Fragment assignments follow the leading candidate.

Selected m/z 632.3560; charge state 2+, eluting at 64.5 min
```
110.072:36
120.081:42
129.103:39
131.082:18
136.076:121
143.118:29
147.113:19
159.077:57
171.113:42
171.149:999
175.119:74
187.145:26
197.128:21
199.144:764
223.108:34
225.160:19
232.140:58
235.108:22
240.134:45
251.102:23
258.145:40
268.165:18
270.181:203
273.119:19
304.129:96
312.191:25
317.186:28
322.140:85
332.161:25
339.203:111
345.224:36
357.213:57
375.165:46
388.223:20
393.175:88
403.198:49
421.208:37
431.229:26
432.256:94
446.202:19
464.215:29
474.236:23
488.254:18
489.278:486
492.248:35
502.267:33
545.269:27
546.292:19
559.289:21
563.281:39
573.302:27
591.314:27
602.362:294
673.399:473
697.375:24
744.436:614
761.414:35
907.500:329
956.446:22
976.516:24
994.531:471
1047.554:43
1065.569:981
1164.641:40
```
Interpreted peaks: y1 +R 175.119, y2 +G 232.140, y3 +I 345.224, y4 +S 432.256, y5 +G 489.278, y6 +L 602.362, y7 +A 673.399, y8 +A 744.436, y9 +Y 907.500, y10 +S 994.531, y11 +A 1065.569, y12 +V 1164.641, b2 +VV 199.144, b3 +A 270.181, b4 +S 357.213, b6 +YA 591.314, y10-H2O 976.516, y11-H2O 1047.554, b4-H2O 339.203, b5-H2O 502.267, b6-H2O 573.302, a2 171.149, int(AS-CO) 131.082, int(VA-CO) 143.118, int(AS) 159.077, int(VA) 171.113, int(SY-CO) 223.108, int(YA) 235.108, int(VAS-H2O) 240.134, int(SY) 251.102, int(VAS) 258.145, int(ASY-H2O) 304.129, int(ASY) 322.140, int(ASYA) 393.175, int(VASY) 421.208, immonium Y 136.076
Suggested sequence: VVASYAALGSIGR - secure
Error: -0.7 ppm
Share of listed intensity explained: 90%
Cleavages seen: 12 of 12
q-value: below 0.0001
Residues whose order the peaks leave open: none

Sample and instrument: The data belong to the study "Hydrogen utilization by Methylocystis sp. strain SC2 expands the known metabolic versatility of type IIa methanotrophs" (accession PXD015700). Sample origin: Methylocystis hydrogenophila. The study tests whether the type IIa methanotroph Methylocystis sp. strain SC2 can use hydrogen together with methane to raise biomass and protein yield. Cultures were grown at different CH4/O2 ratios with or without added H2, and their proteomes were compared by label-free proteomics. Experimental condition: strain: SC2; material: cells. Cleavage enzyme: trypsin. The data come from Q Exactive.